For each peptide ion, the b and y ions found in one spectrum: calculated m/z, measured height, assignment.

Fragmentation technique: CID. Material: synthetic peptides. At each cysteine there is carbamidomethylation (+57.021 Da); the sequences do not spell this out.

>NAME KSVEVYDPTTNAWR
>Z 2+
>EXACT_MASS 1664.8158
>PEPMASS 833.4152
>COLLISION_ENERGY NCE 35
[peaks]
[315.203, 1] b3
[361.198, 1] y2
[423.217, 1] y7++
[432.235, 2] y3
[444.245, 3] b4
[510.256, 1] b9++
[543.314, 10] b5
[546.278, 2] y4
[562.262, 1] y9++
[611.796, 1] y10++
[647.326, 3] y5
[653.320, 1] b12++
[676.318, 1] y11++
[706.377, 8] b6
[725.852, 1] y12++
[746.359, 1] b13++
[748.374, 2] y6
[769.368, 5] y13++
[821.404, 53] b7
[845.426, 100] y7
[918.457, 1] b8
[960.453, 22] y8
[1019.504, 1] b9
[1120.552, 1] b10
[1123.517, 39] y9
[1222.585, 15] y10
[1234.595, 1] b11
[1305.632, 2] b12
[1351.628, 7] y11
[1450.696, 4] y12
[1491.711, 2] b13
[1537.728, 7] y13
//

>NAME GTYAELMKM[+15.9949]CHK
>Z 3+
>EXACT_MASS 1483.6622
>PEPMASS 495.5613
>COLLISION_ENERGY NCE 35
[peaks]
[147.113, 1] y1
[159.076, 4] b2
[284.172, 1] y2
[296.123, 1] y4++
[322.140, 1] b3
[360.170, 1] y5++
[393.177, 1] b4
[425.690, 1] y6++
[444.202, 1] y3
[482.232, 3] y7++
[521.241, 1] b9++
[522.219, 1] b5
[546.754, 6] y8++
[582.272, 27] y9++
[591.238, 1] y4
[601.256, 1] b10++
[635.304, 1] b6
[663.804, 100] y10++
[669.786, 1] b11++
[714.328, 1] y11++
[719.333, 1] y5
[766.344, 1] b7
[850.373, 1] y6
[894.439, 1] b8
[963.457, 1] y7
[1201.505, 1] b10
//

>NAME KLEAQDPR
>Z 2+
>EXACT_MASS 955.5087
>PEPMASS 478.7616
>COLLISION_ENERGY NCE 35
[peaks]
[175.119, 3] y1
[221.637, 1] b4++
[242.186, 1] b2
[272.172, 87] y2
[293.651, 1] y5++
[343.179, 1] b6++
[371.229, 1] b3
[387.199, 1] y3
[391.706, 1] b7++
[442.266, 1] b4
[515.257, 1] y4
[570.325, 1] b5
[586.294, 1] y5
[685.352, 100] b6
[715.337, 1] y6
[782.404, 1] b7
[828.421, 2] y7
//

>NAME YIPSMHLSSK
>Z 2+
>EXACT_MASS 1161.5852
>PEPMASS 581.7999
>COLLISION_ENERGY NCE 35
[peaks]
[234.145, 1] y2
[277.155, 9] b2
[286.164, 1] y5++
[321.177, 1] y3
[351.684, 1] y6++
[365.173, 1] b6++
[374.207, 1] b3
[395.200, 1] y7++
[434.261, 3] y4
[443.726, 100] y8++
[461.239, 1] b4
[465.231, 1] b8++
[500.268, 1] y9++
[571.320, 1] y5
[592.280, 1] b5
[702.360, 2] y6
[729.339, 1] b6
[789.392, 1] y7
[842.423, 1] b7
[886.445, 54] y8
[929.455, 1] b8
[999.529, 1] y9
[1016.487, 1] b9
//

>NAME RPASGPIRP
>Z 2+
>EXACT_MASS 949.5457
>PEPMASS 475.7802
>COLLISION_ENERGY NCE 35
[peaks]
[235.130, 1] b5++
[254.161, 49] b2
[270.169, 1] y5++
[283.656, 2] b6++
[325.198, 3] b3
[340.198, 2] b7++
[349.203, 4] y7++
[385.256, 1] y3
[397.730, 15] y8++
[412.230, 2] b4
[418.248, 4] b8++
[469.252, 3] b5
[482.309, 1] y4
[539.330, 1] y5
[566.305, 7] b6
[626.362, 1] y6
[679.389, 2] b7
[697.399, 100] y7
[794.452, 5] y8
[835.490, 1] b8
//

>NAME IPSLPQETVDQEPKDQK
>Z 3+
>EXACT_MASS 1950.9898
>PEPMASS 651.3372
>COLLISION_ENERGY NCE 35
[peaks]
[211.144, 3] b2
[259.650, 1] y4++
[275.171, 15] y2
[298.176, 6] b3
[308.177, 2] y5++
[390.198, 1] y3
[411.260, 6] b4
[436.727, 4] y7++
[494.241, 2] y8++
[518.293, 1] y4
[543.775, 1] y9++
[594.299, 2] y10++
[615.346, 9] y5
[636.372, 1] b6
[722.849, 1] y12++
[744.389, 2] y6
[765.414, 2] b7
[771.376, 72] y13++
[781.907, 1] b14++
[827.918, 9] y14++
[839.420, 100] b15++
[866.462, 1] b8
[871.434, 49] y15++
[872.447, 17] y7
[903.449, 2] b16++
[919.960, 28] y16++
[965.530, 2] b9
[987.474, 2] y8
[1080.557, 5] b10
[1086.543, 1] y9
[1187.590, 1] y10
[1208.616, 1] b11
[1316.633, 1] y11
[1337.658, 2] b12
//

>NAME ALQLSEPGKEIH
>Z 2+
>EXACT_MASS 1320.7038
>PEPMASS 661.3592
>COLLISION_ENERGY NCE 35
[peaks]
[185.128, 1] b2
[269.161, 14] y2
[313.187, 25] b3
[340.690, 1] y6++
[398.203, 7] y3
[405.211, 1] y7++
[426.271, 9] b4
[448.727, 1] y8++
[462.761, 1] b9++
[505.269, 4] y9++
[513.303, 8] b5
[526.298, 8] y4
[527.282, 3] b10++
[569.299, 28] y10++
[583.320, 5] y5
[625.841, 11] y11++
[642.346, 13] b6
[680.373, 100] y6
[739.398, 1] b7
[796.420, 1] b8
[809.415, 14] y7
[896.447, 55] y8
[924.515, 2] b9
[1009.531, 30] y9
[1053.557, 28] b10
[1137.590, 2] y10
[1166.642, 63] b11
//

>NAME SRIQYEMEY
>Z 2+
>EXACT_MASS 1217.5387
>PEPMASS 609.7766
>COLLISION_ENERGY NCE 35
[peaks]
[182.081, 14] y1
[243.145, 2] b4++
[244.140, 4] b2
[311.124, 14] y2
[357.224, 4] b3
[389.198, 1] b6++
[442.164, 21] y3
[454.718, 10] b7++
[485.283, 34] b4
[519.240, 100] b8++
[566.261, 4] y8++
[571.207, 22] y4
[648.346, 29] b5
[734.270, 24] y5
[777.389, 39] b6
[862.329, 3] y6
[908.429, 59] b7
[975.413, 5] y7
[1037.472, 74] b8
//

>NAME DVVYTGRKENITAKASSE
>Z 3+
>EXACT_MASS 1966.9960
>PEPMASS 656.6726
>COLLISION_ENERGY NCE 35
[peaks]
[215.103, 15] b2
[235.092, 7] y2
[261.132, 1] y5++
[314.171, 15] b3
[322.124, 1] y3
[347.174, 1] y7++
[393.162, 1] y4
[460.253, 1] b8++
[477.234, 4] b4
[521.257, 7] y5
[524.775, 11] b9++
[525.259, 11] y10++
[578.282, 7] b5
[581.796, 8] b10++
[589.307, 7] y11++
[592.294, 16] y6
[635.304, 17] b6
[638.338, 24] b11++
[667.357, 7] y12++
[688.862, 1] b12++
[693.341, 26] y7
[695.868, 32] y13++
[724.381, 4] b13++
[746.392, 67] y14++
[788.428, 14] b14++
[791.405, 3] b7
[806.425, 7] y8
[823.947, 12] b15++
[827.923, 90] y15++
[867.463, 13] b16++
[877.458, 100] y16++
[910.979, 22] b17++
[919.500, 6] b8
[920.468, 13] y9
[926.992, 1] y17++
[1048.542, 1] b9
[1049.511, 3] y10
[1162.585, 1] b10
[1275.669, 1] b11
//

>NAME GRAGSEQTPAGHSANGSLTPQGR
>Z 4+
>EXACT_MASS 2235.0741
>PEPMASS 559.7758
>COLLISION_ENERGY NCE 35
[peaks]
[171.598, 1] b4++
[175.119, 1] y1
[180.603, 1] y3++
[214.130, 1] b2
[215.114, 1] b5++
[229.130, 12] y4++
[232.140, 1] y2
[279.635, 10] b6++
[279.653, 10] y5++
[285.167, 1] b3
[336.195, 3] y6++
[342.188, 1] b4
[343.664, 3] b7++
[360.199, 5] y3
[379.711, 2] y7++
[383.851, 1] b12+++
[394.188, 18] b8++
[408.222, 1] y8++
[408.874, 1] y12+++
[429.220, 2] b5
[436.541, 1] b14+++
[442.715, 1] b9++
[451.560, 1] y14+++
[457.252, 76] y4
[465.244, 3] y9++
[474.555, 4] b15+++
[478.233, 22] b10++
[483.911, 19] y15+++
[493.563, 4] b16+++
[500.762, 2] y10++
[506.744, 3] b11++
[522.573, 6] b17+++
[544.278, 12] y11++
[558.263, 1] b6
[558.299, 1] y5
[560.280, 1] y17+++
[575.273, 1] b12++
[593.951, 100] b19+++
[603.294, 1] y18+++
[612.808, 1] y12++
[618.789, 1] b13++
[641.318, 2] y13++
[651.312, 1] y20+++
[654.308, 2] b14++
[671.383, 7] y6
[676.837, 2] y14++
[686.322, 22] b7
[711.329, 5] b15++
[725.363, 29] y15++
[739.840, 9] b16++
[758.416, 1] y7
[783.356, 28] b17++
[787.369, 16] b8
[815.437, 1] y8
[839.898, 29] b18++
[839.916, 29] y17++
[890.422, 16] b19++
[904.438, 1] y18++
[929.480, 1] y9
[955.459, 1] b10
[976.464, 1] y20++
[1002.978, 1] b21++
[1031.489, 1] b22++
[1149.540, 1] b12
//

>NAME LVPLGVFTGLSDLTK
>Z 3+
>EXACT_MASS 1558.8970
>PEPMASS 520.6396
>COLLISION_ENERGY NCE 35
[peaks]
[147.113, 1] y1
[181.126, 1] y3++
[213.160, 12] b2
[248.160, 1] y2
[282.155, 1] y5++
[310.213, 1] b3
[361.245, 1] y3
[367.208, 1] y7++
[417.732, 2] y8++
[423.297, 1] b4
[476.271, 2] y4
[480.318, 1] b5
[491.266, 6] y9++
[540.800, 1] y10++
[563.304, 2] y5
[569.311, 1] y11++
[579.386, 4] b6
[674.380, 100] y13++
[676.388, 2] y6
[723.914, 1] y14++
[726.455, 1] b7
[733.409, 2] y7
[827.503, 1] b8
[834.457, 1] y8
[884.524, 1] b9
[981.525, 1] y9
[997.608, 1] b10
[1137.615, 1] y11
//